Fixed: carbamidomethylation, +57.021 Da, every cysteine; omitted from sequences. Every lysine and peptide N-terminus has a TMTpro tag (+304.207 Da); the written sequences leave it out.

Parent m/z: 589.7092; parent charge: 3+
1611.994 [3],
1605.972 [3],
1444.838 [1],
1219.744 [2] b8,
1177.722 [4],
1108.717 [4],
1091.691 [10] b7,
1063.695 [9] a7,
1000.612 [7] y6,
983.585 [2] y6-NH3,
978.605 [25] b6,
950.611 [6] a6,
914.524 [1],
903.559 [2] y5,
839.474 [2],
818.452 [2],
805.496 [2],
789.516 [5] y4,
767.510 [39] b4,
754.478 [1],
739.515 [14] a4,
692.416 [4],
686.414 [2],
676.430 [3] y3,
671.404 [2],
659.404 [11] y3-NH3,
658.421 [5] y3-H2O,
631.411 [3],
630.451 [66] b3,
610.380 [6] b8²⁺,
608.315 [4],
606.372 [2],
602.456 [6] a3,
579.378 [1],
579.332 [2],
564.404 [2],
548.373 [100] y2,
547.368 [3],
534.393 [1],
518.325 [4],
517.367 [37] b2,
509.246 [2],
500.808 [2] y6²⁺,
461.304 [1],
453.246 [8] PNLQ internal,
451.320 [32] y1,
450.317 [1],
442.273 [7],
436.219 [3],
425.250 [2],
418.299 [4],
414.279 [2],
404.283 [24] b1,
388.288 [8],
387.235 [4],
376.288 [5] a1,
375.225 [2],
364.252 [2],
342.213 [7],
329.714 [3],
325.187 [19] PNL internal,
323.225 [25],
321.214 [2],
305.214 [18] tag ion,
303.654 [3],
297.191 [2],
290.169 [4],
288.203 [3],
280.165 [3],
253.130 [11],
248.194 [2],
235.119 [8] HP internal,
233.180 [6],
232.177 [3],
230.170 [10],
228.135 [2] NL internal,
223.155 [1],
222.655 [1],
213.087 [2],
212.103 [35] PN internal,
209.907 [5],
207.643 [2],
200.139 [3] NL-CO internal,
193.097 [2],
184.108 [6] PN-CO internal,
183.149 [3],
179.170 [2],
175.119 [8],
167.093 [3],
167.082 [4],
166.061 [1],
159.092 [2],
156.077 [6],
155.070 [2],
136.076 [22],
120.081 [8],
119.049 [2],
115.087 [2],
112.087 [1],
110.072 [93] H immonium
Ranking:
- VLLHPNLQPK - 99%
Modified residues: only the fixed ones
Formula: C70[13C]14H141N17[15N]4O19
Mass error: -0.3 ppm
Source protein: Voltage-dependent calcium channel subunit alpha-2/delta-1 (CACNA2D1, A0A9F2WE81)
Protein's organism: Python bivittatus
Specificity: one end was not made by the enzyme
Order taken from the database: none

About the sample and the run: The origin of the sample is Python bivittatus. Sample details: material: heart ventricle tissue; mixed: pooled feeding timepoints (TMT multiplex). Enzyme: trypsin. Mass spectrometer: Q Exactive HF-X. Charge deconvolution was applied to those fragments whose charge was readable.